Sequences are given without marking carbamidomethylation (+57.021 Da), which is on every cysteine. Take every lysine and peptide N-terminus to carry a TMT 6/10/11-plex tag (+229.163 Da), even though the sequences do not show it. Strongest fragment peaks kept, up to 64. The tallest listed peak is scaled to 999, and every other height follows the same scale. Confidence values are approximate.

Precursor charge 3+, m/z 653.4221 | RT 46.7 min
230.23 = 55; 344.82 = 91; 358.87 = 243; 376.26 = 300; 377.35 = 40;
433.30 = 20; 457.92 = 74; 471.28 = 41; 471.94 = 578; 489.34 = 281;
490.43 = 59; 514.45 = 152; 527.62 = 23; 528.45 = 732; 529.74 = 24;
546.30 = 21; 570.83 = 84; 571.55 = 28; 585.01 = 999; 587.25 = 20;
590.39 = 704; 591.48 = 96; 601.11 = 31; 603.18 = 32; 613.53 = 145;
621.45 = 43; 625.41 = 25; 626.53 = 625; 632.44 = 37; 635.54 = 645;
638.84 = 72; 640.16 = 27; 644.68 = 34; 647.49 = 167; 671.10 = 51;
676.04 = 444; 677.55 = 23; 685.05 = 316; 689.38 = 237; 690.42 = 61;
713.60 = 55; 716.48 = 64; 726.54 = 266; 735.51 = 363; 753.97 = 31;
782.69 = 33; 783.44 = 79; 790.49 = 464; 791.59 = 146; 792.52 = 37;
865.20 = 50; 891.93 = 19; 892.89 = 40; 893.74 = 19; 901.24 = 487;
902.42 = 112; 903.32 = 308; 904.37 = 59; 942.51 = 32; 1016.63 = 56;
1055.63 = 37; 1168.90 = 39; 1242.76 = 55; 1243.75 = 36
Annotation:
376.26: y1 +K
489.34: y2 +L
590.39: y3 +T
689.38: y4 +V
790.49: y5 +T
1016.63: y7 +II
1242.76: y9 +PE
716.48: b2 +KE
358.87: b2²⁺
942.51: b4 +PE
471.94: b4²⁺
1055.63: b5 +I
528.45: b5²⁺
585.01: b6²⁺ +I
635.54: b7²⁺ +T
685.05: b8²⁺ +V
735.51: b9²⁺ +T
471.28: y2-H2O
626.53: b7-H2O²⁺
676.04: b8-H2O²⁺
726.54: b9-H2O²⁺
647.49: precursor-H2O³⁺
377.35: y1 13C
490.43: y2 13C
591.48: y3 13C
690.42: y4 13C
791.59: y5 13C
1243.75: y9 13C
Likeliest peptide: KEPEIITVTLK (0.99)
Mods: only the fixed ones
Calculated monoisotopic mass: 1957.2432 Da
Explained intensity: 77%
Cleavages seen: 8 of 10
From protein: Afadin (AFDN, P55196)
Taxon: Homo sapiens
Neutral mass: 1957.244 Da
Order not shown by the fragments: K1-E2, P3-E4

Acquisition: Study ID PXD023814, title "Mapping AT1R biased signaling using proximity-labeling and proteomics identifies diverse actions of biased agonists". Source organism: Homo sapiens. Sample conditions: material: cells (streptavidin-enriched proximity-labeled proteins); genotype: doxycycline-inducible AT1R-APEX overexpression; extract: biotin-streptavidin enrichment; method: TMT multiplexed labeling, Orbitrap. The enzyme used for digestion was trypsin. Fragmentation by CID. Fragment masses are of low resolution, good to about 0.5 m/z.